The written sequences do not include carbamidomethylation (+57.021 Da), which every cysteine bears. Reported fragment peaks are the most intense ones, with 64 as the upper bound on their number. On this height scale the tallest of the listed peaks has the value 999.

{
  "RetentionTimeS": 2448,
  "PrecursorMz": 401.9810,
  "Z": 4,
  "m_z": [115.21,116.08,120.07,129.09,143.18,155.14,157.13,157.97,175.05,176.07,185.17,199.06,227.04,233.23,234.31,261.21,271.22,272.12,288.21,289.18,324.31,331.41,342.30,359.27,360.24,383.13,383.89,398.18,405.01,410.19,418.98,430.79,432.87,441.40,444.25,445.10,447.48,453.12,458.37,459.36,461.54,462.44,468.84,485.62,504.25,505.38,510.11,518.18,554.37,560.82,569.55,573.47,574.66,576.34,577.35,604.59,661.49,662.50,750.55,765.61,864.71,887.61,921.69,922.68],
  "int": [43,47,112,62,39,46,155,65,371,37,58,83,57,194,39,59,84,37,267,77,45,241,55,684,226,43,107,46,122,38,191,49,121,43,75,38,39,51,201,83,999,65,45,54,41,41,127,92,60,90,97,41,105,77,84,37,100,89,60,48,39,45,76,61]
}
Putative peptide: LFHRPNVGPEVAIR [99%]
Monoisotopic mass: 1603.8947 Da | Mass error: +0.1 ppm | Share of listed intensity explained: 58% | Bonds covered: 11 of 13 | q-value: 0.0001 | Order not fixed by the main ion series: L1-F2, P5-N6
Assignments:
175.05,y1
288.21,y2
359.27,y3
458.37,y4
604.59,y11^2
261.21,b2
398.18,b3
554.37,b4
765.61,b6
432.87,b7^2
921.69,b8
461.54,b8^2
510.11,b9^2
574.66,b10^2
157.13,y1-18
271.22,y2-17
233.23,a2
120.07,immonium F
360.24,y3 13C
459.36,y4 13C

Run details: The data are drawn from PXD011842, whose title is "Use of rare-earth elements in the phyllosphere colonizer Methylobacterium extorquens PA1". The sample under study is from Methylorubrum extorquens PA1. Sample details: strain: PA1; material: bacterial cells. The proteins were cleaved with trypsin. MS instrument: Orbitrap Fusion | fragmentation: HCD. Low-resolution MS/MS; allow 0.5 m/z on fragment masses.